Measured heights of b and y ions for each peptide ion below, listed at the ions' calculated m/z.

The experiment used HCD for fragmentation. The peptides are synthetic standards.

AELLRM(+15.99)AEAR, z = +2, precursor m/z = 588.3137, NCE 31
175.119 -> I=2200 = y1
201.087 -> I=1300 = b2
246.156 -> I=10000 = y2
314.171 -> I=800 = b3
375.199 -> I=200 = y3
446.236 -> I=600 = y4
488.274 -> I=2200 = y8++
583.356 -> I=200 = b5
593.271 -> I=300 = y5
730.392 -> I=300 = b6
801.429 -> I=300 = b7
930.471 -> I=3899 = b8
1001.508 -> I=800 = b9

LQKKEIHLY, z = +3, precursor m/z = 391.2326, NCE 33
182.081 -> I=10000 = y1
242.150 -> I=2632 = b2
295.165 -> I=4385 = y2
401.727 -> I=175 = y6++
432.224 -> I=2983 = y3
439.266 -> I=5791 = b7++
465.774 -> I=877 = y7++
495.808 -> I=175 = b8++
529.803 -> I=351 = y8++
545.308 -> I=877 = y4
627.382 -> I=702 = b5
674.351 -> I=877 = y5
740.466 -> I=175 = b6
802.446 -> I=1930 = y6
877.525 -> I=526 = b7

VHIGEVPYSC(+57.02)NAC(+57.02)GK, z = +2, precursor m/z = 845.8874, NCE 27
147.113 -> I=200 = y1
204.134 -> I=500 = y2
237.135 -> I=6899 = b2
350.219 -> I=4099 = b3
364.165 -> I=600 = y3
407.240 -> I=500 = b4
435.202 -> I=200 = y4
536.283 -> I=2200 = b5
549.245 -> I=200 = y5
635.351 -> I=5400 = b6
709.276 -> I=500 = y6
727.824 -> I=400 = y13++
796.353 -> I=3301 = y14++
895.467 -> I=300 = b8
959.371 -> I=100 = y8
982.499 -> I=100 = b9
1056.424 -> I=10000 = y9
1155.492 -> I=1600 = y10
1256.573 -> I=100 = b11
1284.535 -> I=500 = y11
1327.610 -> I=200 = b12
1341.556 -> I=5000 = y12
1454.640 -> I=4700 = y13
1487.641 -> I=200 = b13

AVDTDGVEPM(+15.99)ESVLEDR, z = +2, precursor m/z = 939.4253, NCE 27
171.113 -> I=1100 = b2
175.119 -> I=400 = y1
286.140 -> I=800 = b3
290.146 -> I=1000 = y2
502.214 -> I=900 = b5
532.273 -> I=1100 = y4
546.255 -> I=900 = y9++
559.236 -> I=2300 = b6
658.304 -> I=1500 = b7
718.373 -> I=1200 = y6
787.347 -> I=1100 = b8
1091.504 -> I=10000 = y9
1220.546 -> I=5400 = y10
1376.636 -> I=2200 = y12
1491.663 -> I=1000 = y13
1707.738 -> I=700 = y15

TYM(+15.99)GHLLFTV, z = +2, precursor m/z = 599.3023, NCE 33
110.071 -> I=400 = Imm-H
118.086 -> I=4399 = y1
219.134 -> I=10000 = y2
265.118 -> I=1400 = b2
303.621 -> I=200 = b5++
360.163 -> I=1300 = b6++
366.202 -> I=300 = y3
412.154 -> I=200 = b3
416.705 -> I=600 = b7++
490.239 -> I=300 = b8++
540.763 -> I=200 = b9++
606.234 -> I=4099 = b5
719.318 -> I=6899 = b6
729.429 -> I=300 = y6
832.402 -> I=8198 = b7
933.486 -> I=1500 = y8
979.471 -> I=3701 = b8
1080.518 -> I=500 = b9
1096.550 -> I=200 = y9

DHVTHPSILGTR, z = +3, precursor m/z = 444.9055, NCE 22
175.119 -> I=200 = y1
253.093 -> I=2300 = b2
295.638 -> I=500 = b5++
333.188 -> I=1200 = y3
352.162 -> I=700 = b3
372.224 -> I=10000 = y7++
387.680 -> I=1300 = b7++
440.754 -> I=600 = y8++
444.222 -> I=1500 = b8++
446.272 -> I=2000 = y4
453.209 -> I=500 = b4
491.277 -> I=700 = y9++
500.764 -> I=400 = b9++
540.812 -> I=3501 = y10++
559.356 -> I=1700 = y5
590.268 -> I=2800 = b5
646.388 -> I=1300 = y6
743.441 -> I=1500 = y7

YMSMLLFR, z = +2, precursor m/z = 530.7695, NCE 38
175.119 -> I=1500 = y1
295.111 -> I=500 = b2
322.187 -> I=700 = y2
382.143 -> I=400 = b3
435.271 -> I=1100 = y3
548.355 -> I=1600 = y4
679.396 -> I=1200 = y5
766.428 -> I=10000 = y6
897.469 -> I=2400 = y7

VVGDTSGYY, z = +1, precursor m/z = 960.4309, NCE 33
182.081 -> I=3301 = y1
199.144 -> I=10000 = b2
256.166 -> I=1801 = b3
345.145 -> I=7300 = y2
371.193 -> I=6001 = b4
402.166 -> I=1100 = y3
472.240 -> I=3701 = b5
616.294 -> I=3899 = b7
779.357 -> I=2100 = b8

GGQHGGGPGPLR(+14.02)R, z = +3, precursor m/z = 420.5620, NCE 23
115.050 -> I=400 = b2
175.119 -> I=400 = y1
243.109 -> I=400 = b3
278.190 -> I=200 = y4++
353.157 -> I=200 = b9++
380.168 -> I=1000 = b4
412.248 -> I=1200 = y8++
437.189 -> I=400 = b5
440.759 -> I=10000 = y9++
509.289 -> I=7500 = y10++
543.284 -> I=400 = b12++
551.232 -> I=300 = b7
573.318 -> I=300 = y11++
705.306 -> I=300 = b9

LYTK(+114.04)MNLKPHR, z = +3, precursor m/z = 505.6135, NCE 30
175.119 -> I=1400 = y1
205.119 -> I=200 = y3++
269.166 -> I=100 = y4++
277.155 -> I=1200 = b2
312.178 -> I=300 = y2
378.202 -> I=100 = b3
382.730 -> I=200 = y6++
409.231 -> I=7202 = y3
448.250 -> I=700 = y7++
537.326 -> I=1200 = y4
569.319 -> I=2100 = y8++
602.331 -> I=200 = b9++
619.843 -> I=10000 = y9++
620.340 -> I=7002 = b4
650.410 -> I=500 = y5
701.375 -> I=5000 = y10++
764.453 -> I=1000 = y6
865.424 -> I=300 = b6
895.493 -> I=1600 = y7

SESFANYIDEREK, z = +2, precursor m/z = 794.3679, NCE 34
147.113 -> I=600 = y1
217.082 -> I=7500 = b2
276.155 -> I=300 = y2
304.114 -> I=4399 = b3
432.257 -> I=2000 = y3
451.182 -> I=400 = b4
522.219 -> I=300 = b5
533.762 -> I=200 = y8++
561.299 -> I=10000 = y4
642.815 -> I=600 = y10++
676.326 -> I=3999 = y5
686.331 -> I=400 = y11++
789.410 -> I=4700 = y6
952.473 -> I=4600 = y7
1066.516 -> I=6699 = y8
1137.553 -> I=7002 = y9
1284.622 -> I=1600 = y10
1371.654 -> I=2300 = y11